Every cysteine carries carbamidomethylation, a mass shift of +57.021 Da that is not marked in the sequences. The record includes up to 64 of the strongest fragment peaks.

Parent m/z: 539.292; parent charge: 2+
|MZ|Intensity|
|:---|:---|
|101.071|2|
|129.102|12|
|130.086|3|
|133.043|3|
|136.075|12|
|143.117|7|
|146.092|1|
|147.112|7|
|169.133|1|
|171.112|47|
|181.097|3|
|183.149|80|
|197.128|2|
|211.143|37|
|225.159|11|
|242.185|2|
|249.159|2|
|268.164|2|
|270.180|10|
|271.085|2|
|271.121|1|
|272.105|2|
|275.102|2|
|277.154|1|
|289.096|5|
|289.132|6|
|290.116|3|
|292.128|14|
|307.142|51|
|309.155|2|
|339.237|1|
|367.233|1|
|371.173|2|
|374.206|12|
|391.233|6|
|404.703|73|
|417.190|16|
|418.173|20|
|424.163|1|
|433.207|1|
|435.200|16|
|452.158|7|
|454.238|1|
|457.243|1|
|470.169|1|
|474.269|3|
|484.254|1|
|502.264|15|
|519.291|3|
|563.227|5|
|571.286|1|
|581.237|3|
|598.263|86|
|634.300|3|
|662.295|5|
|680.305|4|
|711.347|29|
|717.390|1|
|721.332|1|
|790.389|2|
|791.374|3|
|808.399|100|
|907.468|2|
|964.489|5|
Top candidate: LGVPIYQCK
Confidence: 99%
PTMs: only the fixed ones; Protein match: Glycoprotein hormones alpha chain (CGA, P01220); Residues: 49-57
Marked peaks: 101.07 is immonium Q; 129.10 is y1-H2O; 130.09 is y1-NH3; 133.04 is immonium C(cam); 136.08 is immonium Y; 143.12 is a2; 147.11 is y1; 169.13 is internal VP-CO; 171.11 is b2; 183.15 is internal PI-CO; 197.13 is internal VP; 211.14 is internal PI; 242.19 is a3; 249.16 is internal IY-CO; 270.18 is b3; 277.15 is internal IY; 289.10 is internal QC; 289.13 is y2-H2O; 290.12 is y2-NH3; 292.13 is internal YQ; 307.14 is y2; 339.24 is a4; 367.23 is b4; 374.21 is internal PIY; 404.70 is y6^2; 417.19 is y3-H2O; 418.17 is y3-NH3; 435.20 is y3; 452.16 is internal YQC; 454.24 is y7^2; 502.26 is internal PIYQ; 581.24 is y4-NH3; 598.26 is y4; 662.30 is internal PIYQC; 711.35 is y5; 791.37 is y6-NH3; 808.40 is y6; 907.47 is y7; 964.49 is y8

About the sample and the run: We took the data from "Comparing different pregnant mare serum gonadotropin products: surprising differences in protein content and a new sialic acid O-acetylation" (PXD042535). The sample derives from Equus caballus. Experimental condition: material: pregnant mare serum gonadotropin product; product: company D. Protease for the digest: trypsin. MS/MS acquired on Q Exactive.